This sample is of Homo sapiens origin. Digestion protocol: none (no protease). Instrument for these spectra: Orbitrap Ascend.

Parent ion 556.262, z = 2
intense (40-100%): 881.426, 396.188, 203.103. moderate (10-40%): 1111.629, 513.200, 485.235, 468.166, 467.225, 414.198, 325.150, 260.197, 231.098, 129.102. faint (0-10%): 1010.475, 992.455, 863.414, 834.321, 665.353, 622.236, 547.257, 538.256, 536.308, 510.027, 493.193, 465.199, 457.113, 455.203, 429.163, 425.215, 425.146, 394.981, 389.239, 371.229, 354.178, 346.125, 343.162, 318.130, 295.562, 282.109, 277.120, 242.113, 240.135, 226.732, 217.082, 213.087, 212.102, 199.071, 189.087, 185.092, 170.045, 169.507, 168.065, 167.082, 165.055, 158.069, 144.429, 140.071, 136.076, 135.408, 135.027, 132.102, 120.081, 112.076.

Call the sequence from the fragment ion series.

Taking the precursor at m/z 556.262 with its charge of 2+, we get a neutral mass of 1110.509 Da.

The y ladder begins at 19.018 (water plus a proton) and is read from the C-terminus:
y1 132.102: +113.084 = L/I
y2 260.197: +128.095 = K
y3 389.239: +129.042 = E
y4 536.308: +147.069 = F
y5 665.353: +129.045 = E
y7 881.426: +216.073 = tentatively D + T, or E + S, order unknown
y8 1010.475: +129.049 = E
From the last y ion to the intact peptide (MH+): 101.04 = T

Starting from a proton (1.007), the b series reads from the N-terminus:
b2 231.098: +230.091 = tentatively E + T, or M + V, order unknown
b3 318.130: +87.032 = S

b 318.130 plus y 665.353 differs from the neutral mass plus two protons by 129.04 = E

Calculated mass 1110.508 Da; matched peptide TESEEFEKL. The mass differences alone cannot distinguish L from I.

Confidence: 0.99
Annotated peaks: {"imm F": 120.08, "y1": 132.10, "internal-ES-CO": 189.09, "internal-ES-H2O": 199.07, "a2": 203.10, "b2-H2O": 213.09, "internal-ES": 217.08, "b2": 231.10, "y2": 260.20, "internal-EF": 277.12, "b3": 318.13, "internal-ESE": 346.13, "y3-H2O": 371.23, "y3": 389.24, "b4-H2O": 429.16, "internal-SEEF": 493.19, "y4": 536.31, "prec-H2O(2+)": 547.26, "y5": 665.35, "b7-H2O": 834.32, "y7-H2O": 863.41, "y7": 881.43, "y8-H2O": 992.46, "y8": 1010.48}